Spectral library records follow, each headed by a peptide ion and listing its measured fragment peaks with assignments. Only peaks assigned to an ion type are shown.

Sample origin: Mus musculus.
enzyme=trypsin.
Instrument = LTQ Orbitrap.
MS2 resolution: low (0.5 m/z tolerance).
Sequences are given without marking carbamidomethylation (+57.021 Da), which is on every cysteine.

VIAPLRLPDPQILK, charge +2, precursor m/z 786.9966
598.5 = 61 <y5>
599.4 = 15 <y5+i>
645.6 = 4 <y11^2>
763.5 = 4 <b7>
975.6 = 100 <b9>
976.7 = 43 <b9+i>
1200.6 = 2 <b11>
1201.7 = 1 <b11+i>
1313.6 = 4 <b12>
1314.5 = 2 <b12+i>
Estimated probability: 99%

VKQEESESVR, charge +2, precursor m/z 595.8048
228.2 = 12 <b2>
274.3 = 5 <y2>
356.4 = 12 <b3>
361.5 = 8 <y3>
473.3 = 11 <y4-17 or y8-18^2>
490.5 = 11 <y4>
546.5 = 33 <y9^2>
577.4 = 39 <y5>
587.2 = 37 <precursor-18^2>
688.4 = 4 <y6-18>
706.5 = 22 <y6>
830.5 = 5 <b7>
835.3 = 41 <y7>
836.3 = 10 <y7+i>
945.5 = 26 <y8-18>
963.4 = 100 <y8>
964.6 = 42 <y8+i>
Estimated probability: 99%

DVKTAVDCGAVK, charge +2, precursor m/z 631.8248
343.2 = 5 <b3>
444.4 = 15 <b4>
497.4 = 6 <b5-18>
515.5 = 15 <b5>
524.7 = 57 <y10^2>
534.3 = 42 <y5>
535.2 = 7 <y5+i>
574.5 = 100 <y11^2>
586.4 = 10 <a6>
596.3 = 16 <b6-18>
614.3 = 49 <b6>
615.4 = 12 <b6+i>
623.2 = 75 <precursor-18^2>
649.1 = 18 <y6>
729.3 = 27 <b7>
730.5 = 7 <b7+i>
748.2 = 23 <y7>
749.4 = 7 <y7+i>
819.4 = 42 <y8>
820.4 = 23 <y8+i>
902.4 = 14 <y9-18>
920.3 = 85 <y9>
921.4 = 37 <y9+i>
1017.4 = 6 <b10>
1048.4 = 7 <y10>
1116.6 = 8 <b11>
1117.5 = 5 <b11+i>
Estimated probability: 99%